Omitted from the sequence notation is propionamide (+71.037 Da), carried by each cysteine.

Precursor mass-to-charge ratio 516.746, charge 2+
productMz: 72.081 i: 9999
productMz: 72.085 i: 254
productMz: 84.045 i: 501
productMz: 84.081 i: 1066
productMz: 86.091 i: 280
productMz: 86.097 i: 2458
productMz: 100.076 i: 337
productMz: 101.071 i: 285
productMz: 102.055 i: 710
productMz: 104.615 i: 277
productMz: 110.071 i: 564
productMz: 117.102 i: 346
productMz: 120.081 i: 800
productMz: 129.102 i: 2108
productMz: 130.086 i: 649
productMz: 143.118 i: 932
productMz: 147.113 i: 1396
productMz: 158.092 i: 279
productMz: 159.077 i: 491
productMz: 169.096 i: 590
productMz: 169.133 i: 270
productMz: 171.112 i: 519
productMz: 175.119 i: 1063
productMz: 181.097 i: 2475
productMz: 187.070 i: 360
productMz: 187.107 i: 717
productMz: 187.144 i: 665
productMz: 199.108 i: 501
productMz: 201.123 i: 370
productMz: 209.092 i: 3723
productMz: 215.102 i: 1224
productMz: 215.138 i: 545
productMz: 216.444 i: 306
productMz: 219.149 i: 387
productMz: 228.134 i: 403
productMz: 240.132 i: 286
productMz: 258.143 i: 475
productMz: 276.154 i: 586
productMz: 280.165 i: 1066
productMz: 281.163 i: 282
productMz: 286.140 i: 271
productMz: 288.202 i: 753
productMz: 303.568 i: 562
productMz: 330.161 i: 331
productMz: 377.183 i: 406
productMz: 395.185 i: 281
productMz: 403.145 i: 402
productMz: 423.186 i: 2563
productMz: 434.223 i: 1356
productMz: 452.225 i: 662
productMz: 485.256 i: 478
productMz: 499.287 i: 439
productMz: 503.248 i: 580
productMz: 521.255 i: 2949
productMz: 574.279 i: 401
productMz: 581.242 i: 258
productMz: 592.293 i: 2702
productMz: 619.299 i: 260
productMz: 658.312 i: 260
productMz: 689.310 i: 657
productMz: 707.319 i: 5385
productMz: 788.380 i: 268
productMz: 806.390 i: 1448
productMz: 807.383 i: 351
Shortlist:
#1 EPVDASGTEK	firm, 99%
Modified residues: none
Chemical formula: C42H69N11O19
Organism: Bos taurus
Termini: one end was not made by the enzyme
What each peak is:
imm(V) 72.081
y(7) 707.319
b(2)-H2O 209.092
y(5) 521.255
y(6) 592.293
b(4)-H2O 423.186
y(1)-H2O 129.102
y(8) 806.390
y(1) 147.113
y(4) 434.223
int(VD) 215.102
imm(K-NH3) 84.081
int(VD-CO) 187.107
a(1) 102.055
y(9)²⁺ 452.225
y(7)-H2O 689.310
y(1)-NH3 130.086
y(2) 276.154
y(5)-H2O 503.248
imm(E-H2O) 84.045
a(2) 199.108
int(AS) 159.077
y(2)-H2O 258.143
y(6)-H2O 574.279
int(DA) 187.070
y(8)-NH3²⁺ 395.185
int(VDA) 286.140
y(8)-H2O 788.380

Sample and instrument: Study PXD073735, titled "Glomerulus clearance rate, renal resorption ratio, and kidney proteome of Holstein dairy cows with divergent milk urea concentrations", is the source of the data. The analysed material came from Bos taurus. Recorded for this sample: strain: German Holstein; material: kidney cortex and medulla; medium: total mixed ration, 15% crude protein. The digestion used trypsin. The instrument was Q Exactive HF.